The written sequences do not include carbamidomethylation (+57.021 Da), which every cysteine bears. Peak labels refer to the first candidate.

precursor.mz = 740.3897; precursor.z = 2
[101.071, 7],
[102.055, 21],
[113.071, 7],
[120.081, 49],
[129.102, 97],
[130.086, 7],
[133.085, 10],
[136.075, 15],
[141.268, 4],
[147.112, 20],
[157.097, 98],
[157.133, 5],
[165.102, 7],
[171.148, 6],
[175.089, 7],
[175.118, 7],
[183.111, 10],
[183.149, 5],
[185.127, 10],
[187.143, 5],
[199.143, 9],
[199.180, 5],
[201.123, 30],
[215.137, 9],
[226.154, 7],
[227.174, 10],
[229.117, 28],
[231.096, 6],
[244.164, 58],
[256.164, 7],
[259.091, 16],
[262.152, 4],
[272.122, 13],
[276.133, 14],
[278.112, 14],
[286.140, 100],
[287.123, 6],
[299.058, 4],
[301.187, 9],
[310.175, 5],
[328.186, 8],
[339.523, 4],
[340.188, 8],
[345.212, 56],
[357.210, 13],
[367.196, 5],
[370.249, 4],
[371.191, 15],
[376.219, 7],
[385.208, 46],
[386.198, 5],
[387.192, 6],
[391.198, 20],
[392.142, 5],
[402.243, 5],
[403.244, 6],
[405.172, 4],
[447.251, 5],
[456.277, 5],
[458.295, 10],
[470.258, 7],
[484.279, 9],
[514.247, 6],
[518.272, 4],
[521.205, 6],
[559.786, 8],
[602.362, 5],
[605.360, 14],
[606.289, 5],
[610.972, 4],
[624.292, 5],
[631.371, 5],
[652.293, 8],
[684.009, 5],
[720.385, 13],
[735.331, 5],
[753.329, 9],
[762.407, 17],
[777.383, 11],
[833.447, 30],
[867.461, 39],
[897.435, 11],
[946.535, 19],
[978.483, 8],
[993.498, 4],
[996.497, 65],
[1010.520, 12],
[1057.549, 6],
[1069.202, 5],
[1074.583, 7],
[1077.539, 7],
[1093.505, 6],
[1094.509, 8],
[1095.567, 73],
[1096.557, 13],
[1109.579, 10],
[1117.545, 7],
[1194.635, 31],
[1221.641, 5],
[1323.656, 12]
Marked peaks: 102.055 [imm E], 120.081 [imm F], 129.102 [a2], 130.086 [y1-NH3], 147.112 [y1], 157.097 [b2], 171.148 [internal VV-CO], 187.143 [internal LT-CO], 199.143 [internal VV], 201.123 [internal VE-CO], 215.137 [internal LT], 226.154 [y2-H2O], 229.117 [internal VE], 244.164 [y2], 286.140 [b3], 328.186 [y3-NH3], 345.212 [y3], 357.210 [a4], 367.196 [b4-H2O], 385.208 [b4], 392.142 [internal EFD], 456.277 [a5], 458.295 [y4], 484.279 [b5], 605.360 [y5], 720.385 [y6], 867.461 [y7], 978.483 [y8-H2O], 996.497 [y8], 1095.567 [y9], 1117.545 [b10-H2O], 1194.635 [y10]
Best candidate: GVEVVEFDFLTPK (0.99)
Monoisotopic mass: 1478.7657 Da | Mass error: -0.6 ppm | Backbone bonds with an ion: 11 of 12 | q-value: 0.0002 | Protein match: 5-amino-6-(5-phosphoribosylamino)uracil reductase (AXG93_1774s1330, A0A176W314) | Protein positions: 289-301 | Protein's organism: Marchantia polymorpha | Observed mass: 1478.765 Da | Residues the ladder does not order: G1-V2

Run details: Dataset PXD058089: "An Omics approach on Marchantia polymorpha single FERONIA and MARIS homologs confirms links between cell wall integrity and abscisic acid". The sample comes from Marchantia polymorpha. Conditions of this sample: run type: fraction series; material: thallus with rhizoids; pooled conditions: Tak-1, Tak-2, Mpfer-1, Mpmri-1; extract: strong cation exchange fractionation; fraction: SCX fraction 6. The sample was digested using trypsin. Which instrument and fragmentation? Q Exactive Plus and HCD.